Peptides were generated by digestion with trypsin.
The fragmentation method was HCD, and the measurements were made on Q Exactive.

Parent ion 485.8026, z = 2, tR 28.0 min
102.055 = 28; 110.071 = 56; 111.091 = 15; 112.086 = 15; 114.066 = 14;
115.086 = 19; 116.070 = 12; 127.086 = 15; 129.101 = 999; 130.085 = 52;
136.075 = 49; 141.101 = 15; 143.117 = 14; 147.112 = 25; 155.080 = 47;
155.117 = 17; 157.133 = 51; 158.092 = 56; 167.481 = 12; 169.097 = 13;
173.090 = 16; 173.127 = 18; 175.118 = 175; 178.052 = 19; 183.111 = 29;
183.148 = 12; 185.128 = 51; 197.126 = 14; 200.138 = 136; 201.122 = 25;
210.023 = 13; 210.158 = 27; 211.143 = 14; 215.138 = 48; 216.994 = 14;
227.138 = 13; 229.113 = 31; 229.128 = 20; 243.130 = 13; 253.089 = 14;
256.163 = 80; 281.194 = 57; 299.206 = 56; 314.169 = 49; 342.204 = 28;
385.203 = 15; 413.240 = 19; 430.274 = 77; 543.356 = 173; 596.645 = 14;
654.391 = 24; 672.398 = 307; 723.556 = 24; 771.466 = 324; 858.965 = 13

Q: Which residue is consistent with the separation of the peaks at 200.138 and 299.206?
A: The spacing of 99.068 matches valine (V), whose residue mass is 99.068.

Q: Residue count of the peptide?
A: Number of residues: 9.

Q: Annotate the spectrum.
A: y1 +R (175.12), y4 +ALA (430.27), y5 +I (543.36), y6 +E (672.40), y7 +V (771.47), b2 +AK (200.14), b3 +V (299.21), y1-NH3 (158.09), y2-NH3 (229.13), y6-H2O (654.39), b2-NH3 (183.11), b3-H2O (281.19), IA-CO internal (157.13), IA internal (185.13), EI-CO internal (215.14), EI internal (243.13), ALA internal (256.16), EIA internal (314.17), imm E (102.06), imm R-NH3 (112.09)

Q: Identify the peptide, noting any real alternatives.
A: AKVEIALAR
Assignment confidence: 99%